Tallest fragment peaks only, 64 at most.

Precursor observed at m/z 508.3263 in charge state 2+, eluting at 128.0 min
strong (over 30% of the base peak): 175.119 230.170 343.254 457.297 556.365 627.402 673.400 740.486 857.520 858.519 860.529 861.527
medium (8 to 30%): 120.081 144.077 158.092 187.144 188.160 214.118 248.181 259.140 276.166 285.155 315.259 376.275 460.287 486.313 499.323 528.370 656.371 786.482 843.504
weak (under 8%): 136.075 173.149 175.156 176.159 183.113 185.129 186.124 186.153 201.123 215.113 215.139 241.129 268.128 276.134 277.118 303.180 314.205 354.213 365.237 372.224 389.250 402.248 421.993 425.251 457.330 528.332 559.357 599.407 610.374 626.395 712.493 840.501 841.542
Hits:
1. [TMT6plex]-LNVALTR 75%
2. [TMT6plex]-LNVAITR 25%
The I/L forms fit the peaks equally well.
Measured neutral mass: 1014.638 Da
Peak labels (first sequence): whole tag (230.170), b4 (627.402), y1 (175.119), b3 (556.365), b2 (457.297), b5 (740.486), y6 (673.400), b1 (343.254), a3 (528.370), a1 (315.259), y2-NH3 (259.140), y1-NH3 (158.092), y4 (460.287), internal NVA (285.155), internal NV (214.118), p-H2O^2 (499.323), y6-NH3 (656.371), y2 (276.166), internal LT-CO (187.144), y5 (559.357), y3-NH3 (372.224), a5 (712.493), internal NV-CO (186.124), internal LT (215.139), a4 (599.407), y3 (389.250), internal AL (185.129), b4-NH3 (610.374)

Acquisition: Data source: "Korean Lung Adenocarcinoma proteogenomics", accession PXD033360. Species of origin: Homo sapiens. Recorded for this sample: material: lung tissue; clinical group: never-smoker lung adenocarcinoma without EGFR or ALK alteration; extract: tryptic peptides, high-pH reversed-phase fraction, global proteome; fraction: 17. Enzyme used for proteolysis: trypsin. Acquired on Q Exactive with HCD.